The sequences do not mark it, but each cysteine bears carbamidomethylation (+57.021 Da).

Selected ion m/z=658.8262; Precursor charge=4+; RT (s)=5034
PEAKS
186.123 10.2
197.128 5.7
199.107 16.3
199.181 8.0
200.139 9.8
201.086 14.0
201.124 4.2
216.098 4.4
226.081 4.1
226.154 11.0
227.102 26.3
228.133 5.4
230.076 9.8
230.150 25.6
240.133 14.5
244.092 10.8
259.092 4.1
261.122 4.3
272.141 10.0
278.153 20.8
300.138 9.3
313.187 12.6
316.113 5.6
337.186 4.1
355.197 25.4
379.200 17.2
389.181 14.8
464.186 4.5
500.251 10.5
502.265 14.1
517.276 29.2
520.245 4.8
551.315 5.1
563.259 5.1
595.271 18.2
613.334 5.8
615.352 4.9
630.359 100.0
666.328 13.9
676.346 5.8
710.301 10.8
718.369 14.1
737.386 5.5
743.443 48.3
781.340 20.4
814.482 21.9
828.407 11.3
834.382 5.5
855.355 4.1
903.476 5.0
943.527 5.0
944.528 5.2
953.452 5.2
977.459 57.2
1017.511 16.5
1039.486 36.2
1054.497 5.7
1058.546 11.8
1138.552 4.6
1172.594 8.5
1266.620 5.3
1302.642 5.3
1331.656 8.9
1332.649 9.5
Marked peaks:
* 278.153 = y(2)
* 379.200 = y(3)
* 595.271 = y(5)
* 710.301 = y(6)
* 781.340 = y(7)
* 977.459 = y(9)
* 1331.656 = y(12)
* 666.328 = y(12)++
* 226.154 = b(2)
* 517.276 = b(4)
* 630.359 = b(5)
* 743.443 = b(6)
* 814.482 = b(7)
* 943.527 = b(8)
* 1058.546 = b(9)
* 1172.594 = b(10)
* 500.251 = b(4)-NH3
* 613.334 = b(5)-NH3
* 197.128 = internal PV
* 199.107 = internal EP-CO
* 201.086 = internal AQ(deam)
* 216.098 = internal NE-CO
* 226.081 = internal NE-H2O
* 227.102 = internal EP
* 230.076 = internal DN
* 230.150 = internal TK
* 244.092 = internal NE
* 261.122 = internal PY
* 316.113 = internal AQ(deam)D
* 337.186 = internal PEK-H2O
* 355.197 = internal PEK
* 389.181 = internal PYQ
* 502.265 = internal PYQL
* 551.315 = internal PEKPV
* 615.352 = internal PYQLI
* 944.528 = b(8) iso1
* 1332.649 = y(12) iso1
Candidate peptides:
* KPYQLIAQ(deam)DNEPEKPVADSETKM, good, 95%
Mods: deamidation on Q8 | Elemental formula: C114H182N28O41S | Calculated monoisotopic mass: 2631.2738 Da | Error: +0.7 ppm | Cleavages seen: 15 of 22 | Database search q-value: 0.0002 | Source protein: Excitatory amino acid transporter 1 (Slc1a3, P56564) | Residues the ladder does not order: K1-P2, Y3-Q4, P12-K14, P15-V16, S19-E20, K22-M23

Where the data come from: The sample comes from Mus musculus. Recorded for this sample: material: whole brain lysate immunoprecipitate; treatment: anti-Gαo IP, GDP; dose: 100 µM nucleotide; extract: gel plug in-gel tryptic digest. The proteins were cleaved with trypsin. Note that the instrument was Q Exactive Plus.